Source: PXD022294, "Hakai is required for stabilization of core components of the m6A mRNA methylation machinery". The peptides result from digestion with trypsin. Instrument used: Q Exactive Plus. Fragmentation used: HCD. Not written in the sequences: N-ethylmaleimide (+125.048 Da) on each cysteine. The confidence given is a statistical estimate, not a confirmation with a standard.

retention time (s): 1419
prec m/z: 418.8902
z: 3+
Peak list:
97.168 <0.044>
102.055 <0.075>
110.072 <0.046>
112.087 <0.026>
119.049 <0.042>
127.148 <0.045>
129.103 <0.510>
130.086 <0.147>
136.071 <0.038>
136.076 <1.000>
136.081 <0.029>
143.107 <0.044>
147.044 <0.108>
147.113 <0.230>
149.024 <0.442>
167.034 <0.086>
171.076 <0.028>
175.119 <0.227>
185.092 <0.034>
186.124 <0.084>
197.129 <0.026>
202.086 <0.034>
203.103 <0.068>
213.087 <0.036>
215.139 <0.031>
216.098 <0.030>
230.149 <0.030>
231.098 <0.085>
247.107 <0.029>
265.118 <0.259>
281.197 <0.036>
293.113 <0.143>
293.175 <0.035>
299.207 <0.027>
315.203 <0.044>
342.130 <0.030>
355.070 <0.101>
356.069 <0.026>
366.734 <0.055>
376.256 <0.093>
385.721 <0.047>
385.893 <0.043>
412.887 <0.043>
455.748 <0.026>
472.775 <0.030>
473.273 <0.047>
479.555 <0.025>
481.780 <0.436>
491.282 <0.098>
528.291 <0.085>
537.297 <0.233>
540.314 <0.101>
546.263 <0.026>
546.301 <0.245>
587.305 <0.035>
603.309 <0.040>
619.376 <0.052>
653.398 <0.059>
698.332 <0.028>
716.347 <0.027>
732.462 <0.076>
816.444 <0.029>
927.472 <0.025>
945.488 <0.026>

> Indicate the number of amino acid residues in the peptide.
Length: 10 residues.

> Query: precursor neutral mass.
1253.649 Da = 3 × (m/z − 1.00728).

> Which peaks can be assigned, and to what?
102.055 E immonium, 129.103 y1-H2O, 130.086 y1-NH3, 136.076 Y immonium, 147.113 y1, 203.103 int ET-CO, 213.087 int ET-H2O, 230.149 int TK, 231.098 int ET, 265.118 a2, 293.113 b2, 366.734 y6^2, 376.256 y3, 412.887 precursor-H2O^3, 472.775 y8-H2O^2, 473.273 y4-H2O, 481.780 y8^2, 491.282 y4, 537.297 y9-H2O^2, 546.263 b9-NH3^2, 546.301 y9^2, 619.376 y5, 732.462 y6

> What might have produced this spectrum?
YETELKDTKK 0.99

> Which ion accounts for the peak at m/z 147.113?
Peak m/z 147.113 -> y1: the last residue (K), charge 1+.